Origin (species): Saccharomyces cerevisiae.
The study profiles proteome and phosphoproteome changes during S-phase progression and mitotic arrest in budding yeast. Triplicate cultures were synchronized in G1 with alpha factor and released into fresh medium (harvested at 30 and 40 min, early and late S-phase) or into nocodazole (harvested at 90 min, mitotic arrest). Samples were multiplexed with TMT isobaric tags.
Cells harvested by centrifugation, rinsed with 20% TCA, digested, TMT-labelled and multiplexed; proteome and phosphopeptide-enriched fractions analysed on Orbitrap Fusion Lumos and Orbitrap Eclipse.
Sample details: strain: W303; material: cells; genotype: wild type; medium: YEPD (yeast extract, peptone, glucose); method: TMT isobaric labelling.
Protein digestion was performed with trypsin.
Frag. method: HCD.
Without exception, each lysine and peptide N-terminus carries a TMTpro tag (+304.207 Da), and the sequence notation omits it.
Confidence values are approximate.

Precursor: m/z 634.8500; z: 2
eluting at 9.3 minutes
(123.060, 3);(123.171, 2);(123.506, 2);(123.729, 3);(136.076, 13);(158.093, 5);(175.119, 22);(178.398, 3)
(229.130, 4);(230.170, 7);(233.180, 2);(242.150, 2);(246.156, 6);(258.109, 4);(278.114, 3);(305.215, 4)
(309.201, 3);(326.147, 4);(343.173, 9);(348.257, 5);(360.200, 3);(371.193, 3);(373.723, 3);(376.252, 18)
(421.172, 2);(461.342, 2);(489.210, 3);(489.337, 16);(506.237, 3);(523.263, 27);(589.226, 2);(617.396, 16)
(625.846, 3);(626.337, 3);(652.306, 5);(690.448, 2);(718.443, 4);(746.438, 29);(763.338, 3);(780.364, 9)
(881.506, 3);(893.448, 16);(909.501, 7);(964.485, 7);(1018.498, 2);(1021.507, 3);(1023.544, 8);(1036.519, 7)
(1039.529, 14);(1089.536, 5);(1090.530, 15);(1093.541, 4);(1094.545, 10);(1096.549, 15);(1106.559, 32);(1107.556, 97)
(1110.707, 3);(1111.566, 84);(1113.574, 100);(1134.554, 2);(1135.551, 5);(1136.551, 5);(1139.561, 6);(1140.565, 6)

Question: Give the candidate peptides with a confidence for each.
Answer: AIQEYNAR 99%

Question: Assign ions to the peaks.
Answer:
136.076  immonium Y
158.093  y1-NH3
175.119  y1
229.130  y2-NH3
246.156  y2
305.215  intact tag
343.173  y3-NH3
348.257  a1
360.200  y3
371.193  int(IQE)
376.252  b1
421.172  int(QEY)
461.342  a2
489.337  b2
506.237  y4-NH3
523.263  y4
617.396  b3
625.846  prec-H2O 2+
626.337  prec-NH3 2+
652.306  y5
718.443  a4
746.438  b4
763.338  y6-NH3
780.364  y6
881.506  a5
893.448  y7
909.501  b5
1023.544  b6

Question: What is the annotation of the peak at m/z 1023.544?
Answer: The ion observed at m/z 1023.544 is b6. It represents the first 6 residues (AIQEYN), charge 1+.

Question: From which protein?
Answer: ARS-binding factor 2, mitochondrial (ABF2, Q02486), residues 172 to 179.